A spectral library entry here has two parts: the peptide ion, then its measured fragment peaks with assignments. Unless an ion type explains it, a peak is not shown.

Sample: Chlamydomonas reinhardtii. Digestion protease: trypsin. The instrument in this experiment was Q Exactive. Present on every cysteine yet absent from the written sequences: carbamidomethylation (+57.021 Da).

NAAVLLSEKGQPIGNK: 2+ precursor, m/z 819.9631
528.317 / 100 "y5"
1057.559 / 67 "y10"
727.427 / 38 "y14²⁺"
257.127 / 35 "b3"
469.281 / 23 "b5"
1111.611 / 22 "b11"
713.401 / 21 "y7"
1283.726 / 19 "y12"
1170.640 / 17 "y11"
970.536 / 14 "y9"
762.944 / 14 "y15²⁺"
983.546 / 11 "b10"
356.192 / 11 "b4"
841.485 / 11 "y8"
639.342 / 11 "y6-NH3"
441.282 / 9 "a5"
239.117 / 9 "b3-H2O"
1040.524 / 9 "y10-NH3"
656.367 / 9 "y6"
810.966 / 9 "precursor-H2O²⁺"
1321.747 / 9 "b13"
669.402 / 6 "b7"
Estimated confidence: very strong